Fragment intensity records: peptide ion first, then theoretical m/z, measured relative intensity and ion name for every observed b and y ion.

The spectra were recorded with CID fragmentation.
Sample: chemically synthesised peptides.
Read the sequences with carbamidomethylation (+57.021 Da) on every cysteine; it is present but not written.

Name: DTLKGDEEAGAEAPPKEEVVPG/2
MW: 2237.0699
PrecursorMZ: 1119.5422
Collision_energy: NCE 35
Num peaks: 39
458.2609 2 b4
515.2824 1 b5
611.8193 2 y12++
630.3093 10 b6
640.3301 2 y13++
675.8486 1 y14++
741.3414 2 b15++
759.3519 5 b7
804.8912 2 y16++
805.3889 2 b16++
854.4618 2 y8
862.4047 1 y17++
869.9102 7 b17++
888.3945 7 b8
934.4315 7 b18++
951.5146 34 y9
954.9629 3 y19++
959.4316 10 b9
983.9656 18 b19++
1011.5049 2 y20++
1016.4531 5 b10
1022.5517 9 y10
1033.4999 100 b20++
1062.0288 20 y21++
1082.0262 10 b21++
1087.4902 17 b11
1151.5942 2 y11
1216.5328 23 b12
1222.6313 1 y12
1279.6528 4 y13
1287.5699 83 b13
1350.6899 4 y14
1384.6227 5 b14
1479.7325 3 y15
1608.7751 8 y16
1609.7704 5 b16
1738.8130 1 b17
1780.8236 5 y18
1966.9240 2 b19

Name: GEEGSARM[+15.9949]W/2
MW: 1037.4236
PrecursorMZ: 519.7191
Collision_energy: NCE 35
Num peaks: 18
187.0713 49 b2
205.0972 29 y1
316.1139 19 b3
333.6550 3 y5++
352.1326 26 y2
373.1354 9 b4
417.6742 89 b8++
426.6871 94 y7++
460.1674 16 b5
491.2084 5 y8++
508.2337 46 y3
531.2045 7 b6
579.2708 48 y4
666.3028 34 y5
687.3057 31 b7
723.3243 100 y6
834.3411 62 b8
852.3669 55 y7

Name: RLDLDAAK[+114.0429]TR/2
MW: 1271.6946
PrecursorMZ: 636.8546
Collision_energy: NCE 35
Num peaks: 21
270.1924 3 b2
276.1666 3 y2
330.6930 2 y5++
385.2194 50 b3
498.3035 6 b4
499.2749 3 b8++
502.2620 2 y8++
518.3045 3 y3
549.7988 3 b9++
558.8040 3 y9++
589.3416 6 y4
613.3304 87 b5
660.3787 100 y5
684.3675 6 b6
755.4046 10 b7
775.4057 10 y6
888.4897 58 y7
997.5425 8 b8
1003.5167 9 y8
1098.5902 5 b9
1116.6007 11 y9

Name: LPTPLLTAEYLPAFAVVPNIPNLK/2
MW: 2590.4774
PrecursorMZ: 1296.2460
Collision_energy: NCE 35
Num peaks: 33
471.2926 16 y4
522.3286 3 b5
584.3766 2 y5
635.4127 3 b6
698.4196 3 y6
736.4603 2 b7
795.4723 74 y7
807.4974 4 b8
828.4796 2 y15++
893.0009 2 y16++
894.5407 21 y8
928.5195 2 y17++
936.5400 9 b9
993.6091 7 y9
1064.6462 13 y10
1099.6034 25 b10
1140.6537 5 y21++
1191.1776 3 y22++
1211.7147 14 y11
1212.6875 41 b11
1239.7040 3 y23++
1282.7518 3 y12
1379.8046 100 y13
1380.7773 73 b13
1492.8887 22 y14
1527.8457 7 b14
1598.8828 7 b15
1655.9519 16 y15
1697.9513 9 b16
1784.9945 13 y16
1797.0197 32 b17
1856.0316 9 y17
1957.0793 8 y18

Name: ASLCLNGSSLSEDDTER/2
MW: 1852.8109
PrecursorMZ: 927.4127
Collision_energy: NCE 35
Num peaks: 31
304.1616 2 y2
405.2092 10 y3
432.1911 5 b4
520.2361 13 y4
545.2752 6 b5
635.2631 28 y5
655.2787 2 y12++
659.3181 8 b6
711.8208 1 y13++
716.3396 5 b7
764.3057 29 y6
791.8361 27 y14++
803.3716 6 b8
848.3782 26 y15++
851.3377 100 y7
890.4036 4 b9
891.8942 4 y16++
964.4218 31 y8
1003.4877 9 b10
1051.4539 54 y9
1090.5198 4 b11
1138.4858 26 y10
1195.5073 63 y11
1219.5624 4 b12
1309.5503 59 y12
1334.5892 6 b13
1422.6343 19 y13
1449.6162 5 b14
1550.6639 1 b15
1582.6649 4 y14
1679.7065 2 b16

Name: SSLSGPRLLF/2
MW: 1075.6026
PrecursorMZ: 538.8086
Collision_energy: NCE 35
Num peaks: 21
166.0863 24 y1
175.0713 4 b2
279.1703 16 y2
288.1554 7 b3
343.1850 3 b7++
351.7185 2 y6++
375.1874 30 b4
392.2544 5 y3
395.2345 3 y7++
399.7271 16 b8++
432.2089 12 b5
451.7766 56 y8++
456.2691 100 b9++
495.2926 8 y9++
645.4083 65 y5
685.3628 13 b7
702.4297 81 y6
789.4617 94 y7
798.4468 34 b8
902.5458 14 y8
911.5309 99 b9

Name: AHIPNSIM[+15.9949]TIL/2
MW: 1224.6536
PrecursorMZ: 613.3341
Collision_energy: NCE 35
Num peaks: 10
245.1860 1 y2
322.1874 4 b3
491.2448 19 b9++
493.2690 6 y4
547.7868 100 b10++
733.3992 10 b7
880.4346 6 b8
904.4808 3 y8
981.4822 10 b9
1094.5663 3 b10

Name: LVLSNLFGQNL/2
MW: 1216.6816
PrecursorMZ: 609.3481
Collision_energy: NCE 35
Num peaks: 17
213.1598 9 b2
246.1448 16 y2
326.2438 19 b3
374.2034 6 y3
413.2758 16 b4
431.2249 50 y4
527.3188 19 b5
578.2933 100 y5
640.4028 70 b6
691.3774 18 y6
787.4713 59 b7
805.4203 16 y7
844.4927 4 b8
892.4523 37 y8
972.5513 31 b9
1005.5364 5 y9
1086.5942 15 b10

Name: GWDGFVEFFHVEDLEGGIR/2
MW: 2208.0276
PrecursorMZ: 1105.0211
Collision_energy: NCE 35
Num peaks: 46
345.2245 2 y3
359.1350 2 b3
402.2459 17 y4
416.1565 1 b4
531.2885 8 y5
563.2249 5 b5
611.7695 3 b10++
636.3226 2 y11++
644.3726 56 y6
661.3036 3 b11++
662.2933 5 b6
709.8568 12 y12++
725.8250 2 b12++
759.3995 27 y7
774.3781 7 y13++
783.3384 2 b13++
791.3359 9 b7
823.9123 18 y14++
839.8804 4 b14++
888.4421 51 y8
897.4465 11 y15++
904.4017 3 b15++
925.9572 45 y16++
932.9125 6 b16++
938.4043 10 b8
961.4232 3 b17++
983.4707 35 y17++
987.5106 53 y9
1017.9653 3 b18++
1076.5104 14 y18++
1085.4727 9 b9
1124.5695 100 y10
1222.5316 28 b10
1271.6378 71 y11
1321.6000 36 b11
1418.7063 55 y12
1450.6426 14 b12
1547.7489 51 y13
1565.6696 30 b13
1646.8173 19 y14
1678.7537 6 b14
1793.8857 2 y15
1807.7963 11 b15
1850.9072 2 y16
1864.8177 1 b16
1965.9341 1 y17

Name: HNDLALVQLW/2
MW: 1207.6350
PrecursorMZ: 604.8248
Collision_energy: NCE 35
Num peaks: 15
205.0972 24 y1
318.1812 27 y2
332.6743 1 b6++
382.2085 19 b7++
446.2398 74 y3
480.2201 6 b4
502.7798 91 b9++
545.3082 34 y4
551.2573 14 b5
658.3923 10 y5
664.3413 43 b6
729.4294 4 y6
763.4097 100 b7
891.4683 54 b8
1004.5524 58 b9